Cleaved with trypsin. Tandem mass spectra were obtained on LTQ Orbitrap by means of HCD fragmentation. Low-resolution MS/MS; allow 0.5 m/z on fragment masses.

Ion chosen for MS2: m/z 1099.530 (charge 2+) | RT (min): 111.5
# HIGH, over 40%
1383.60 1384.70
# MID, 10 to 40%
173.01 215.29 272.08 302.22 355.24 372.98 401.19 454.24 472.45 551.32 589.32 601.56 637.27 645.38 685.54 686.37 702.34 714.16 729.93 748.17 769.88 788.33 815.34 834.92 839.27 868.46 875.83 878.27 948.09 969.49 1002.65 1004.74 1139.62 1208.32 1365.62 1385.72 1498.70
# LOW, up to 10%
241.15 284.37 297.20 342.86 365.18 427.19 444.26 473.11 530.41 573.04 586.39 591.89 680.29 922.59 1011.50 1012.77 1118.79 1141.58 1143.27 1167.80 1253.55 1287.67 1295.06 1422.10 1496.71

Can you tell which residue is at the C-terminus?
The residue is lysine (K).

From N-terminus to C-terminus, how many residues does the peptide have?
The peptide has 21 residues.

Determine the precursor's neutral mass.
2197.045 Da, where the mass equals 2 times (m/z − 1.00728).

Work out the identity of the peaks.
  365.18 y3 +FAK
  551.32 y5 +SV
  868.46 y8 +SDD
  969.49 y9 +T
  1139.62 y11 +GI
  1383.60 y13 +PF
  1496.71 y14 +I
  173.01 b2 +TA
  302.22 b3 +E
  702.34 b7
  815.34 b8 +I
  355.24 b4-H2O
  454.24 b5-H2O
  444.26 a5
  1384.70 y13+i

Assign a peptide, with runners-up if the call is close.
TAEAVDDIPFGITSDDSVFAK [secure, 99%]